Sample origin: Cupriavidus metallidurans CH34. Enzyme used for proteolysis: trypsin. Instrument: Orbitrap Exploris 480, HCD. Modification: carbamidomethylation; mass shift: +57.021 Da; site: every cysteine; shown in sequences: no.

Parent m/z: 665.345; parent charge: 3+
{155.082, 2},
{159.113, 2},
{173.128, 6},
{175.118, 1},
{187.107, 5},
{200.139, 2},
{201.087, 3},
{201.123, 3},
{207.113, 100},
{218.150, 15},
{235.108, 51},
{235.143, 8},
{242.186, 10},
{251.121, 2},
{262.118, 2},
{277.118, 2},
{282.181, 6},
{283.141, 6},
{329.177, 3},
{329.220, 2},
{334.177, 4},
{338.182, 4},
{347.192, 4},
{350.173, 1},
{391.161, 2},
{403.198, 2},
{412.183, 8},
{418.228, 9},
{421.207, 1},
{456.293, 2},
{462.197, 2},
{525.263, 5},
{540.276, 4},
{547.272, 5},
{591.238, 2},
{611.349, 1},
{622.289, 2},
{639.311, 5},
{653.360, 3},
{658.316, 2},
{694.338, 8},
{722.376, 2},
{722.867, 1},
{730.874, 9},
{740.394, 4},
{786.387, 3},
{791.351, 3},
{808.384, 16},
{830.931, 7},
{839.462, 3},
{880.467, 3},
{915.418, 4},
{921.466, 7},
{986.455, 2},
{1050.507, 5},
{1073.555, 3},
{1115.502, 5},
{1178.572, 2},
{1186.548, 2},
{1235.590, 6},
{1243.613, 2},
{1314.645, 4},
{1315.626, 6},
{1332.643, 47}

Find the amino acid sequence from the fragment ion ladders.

The precursor sits at m/z 665.345 with charge 3+, so the neutral mass is 1993.013 Da.

Series: y; read from: C-terminus; start: water plus a proton (19.018):
y2 218.150: +199.132 = perhaps A + K (order unknown)
y3 347.192: +129.042 = E
y4 418.228: +71.036 = A
y5 547.272: +129.044 = E
y6 694.338: +147.066 = F
y7 808.384: +114.046 = N
y8 921.466: +113.082 = L/I
y9 1050.507: +129.041 = E
y10 1178.572: +128.065 = Q
y11 1235.590: +57.018 = G
y12 1332.643: +97.053 = P
Final y -> MH+: 661.38 = a stretch that the mass alone does not identify

b series from the N-terminal end, starting value H+ (1.007):
b2 235.108: +234.101 = perhaps A + Y, or F + S, or H + P (order unknown)
b3 334.177: +99.069 = V
b4 421.207: +87.030 = S
b 1073.555: +652.348 = a stretch that the mass alone does not identify

Across the two ladders, b 421.207 to the complement of y 1332.643: 241.18 = perhaps K + L/I (order unknown)

So far the sequence reads [234.101 Da]VS[241.18 Da]PGQELNFEAE[199.132 Da], with masses in place of the unread parts. L = Leu or Ile.

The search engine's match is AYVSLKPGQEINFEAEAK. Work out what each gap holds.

AY weighs 234.100, for the gap of 234.101.
LK weighs 241.179, for the gap of 241.18.
AK weighs 199.132, for the gap of 199.132.
Its calculated mass is 1993.016 Da, and the precursor gives 1993.013.

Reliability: near certain
Identified fragments:
207.113 a2
235.108 b2
1332.643 y12
808.384 y7
218.150 y2
242.186 int(LK)
730.874 y13++
418.228 y4
412.183 int(PGQE)
694.338 y6
830.931 y15++
921.466 y8
1315.626 y12-NH3
283.141 int(PGQ)
1235.590 y11
187.107 int(VS)
1050.507 y9
547.272 y5
525.263 int(PGQEI)
639.311 int(PGQEIN)
1314.645 y12-H2O
347.192 y3
334.177 b3
329.177 y3-H2O
791.351 y7-NH3
880.467 y16++
1073.555 b10
201.123 y2-NH3
201.087 int(EA)
200.139 y2-H2O
391.161 int(NFE)
262.118 int(NF)
658.316 y12-NH3++
462.197 int(NFEA)
277.118 int(FE)
329.220 int(SLK)
159.113 int(VS-CO)
1178.572 y10
155.082 int(PG)
403.198 b4-H2O
350.173 int(YVS)
421.207 b4